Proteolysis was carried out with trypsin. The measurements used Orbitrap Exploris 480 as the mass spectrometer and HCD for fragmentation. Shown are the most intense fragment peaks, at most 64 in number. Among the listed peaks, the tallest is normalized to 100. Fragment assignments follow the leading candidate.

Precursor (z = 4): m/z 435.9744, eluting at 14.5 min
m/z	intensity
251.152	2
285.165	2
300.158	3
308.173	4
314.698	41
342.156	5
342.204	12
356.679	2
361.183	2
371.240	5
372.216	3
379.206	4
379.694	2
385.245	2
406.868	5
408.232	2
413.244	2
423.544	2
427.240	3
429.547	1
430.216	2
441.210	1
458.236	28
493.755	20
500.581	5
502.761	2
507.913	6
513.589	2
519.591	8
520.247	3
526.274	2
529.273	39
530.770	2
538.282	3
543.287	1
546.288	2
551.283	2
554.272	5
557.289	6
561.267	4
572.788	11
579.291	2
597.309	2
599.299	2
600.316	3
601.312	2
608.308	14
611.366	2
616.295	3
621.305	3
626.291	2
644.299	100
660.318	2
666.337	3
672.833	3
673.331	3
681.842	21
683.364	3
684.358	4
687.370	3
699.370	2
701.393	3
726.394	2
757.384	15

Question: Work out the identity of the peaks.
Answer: {"y3 +PVR": 371.240, "y5²⁺ +TR": 314.698, "y6²⁺ +D": 372.216, "y9²⁺ +DGA": 493.755, "y10²⁺ +A": 529.273, "y11²⁺ +S": 572.788, "y12²⁺ +A": 608.308, "y13²⁺ +F": 681.842, "y14³⁺ +H": 500.581, "y15³⁺ +G": 519.591, "y16³⁺ +L": 557.289, "b4": 379.206, "b5 +F": 526.274, "b6 +A": 597.309, "y5-NH3": 611.366, "y6-NH3": 726.394, "y8-H2O²⁺": 427.240, "y12-H2O²⁺": 599.299, "y13-H2O²⁺": 672.833, "y13-NH3²⁺": 673.331, "b7-H2O": 666.337, "int(LGH)": 308.173, "int(GHF)": 342.156}

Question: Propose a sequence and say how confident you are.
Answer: ALGHFASADGADTRPVR
Conf.: near certain
Probably co-isolated: LLDAPEGR, charge 2, m/z 435.74; its peaks: b3 342.204, y3 361.183, y4 458.236, y6 644.299, y7 757.384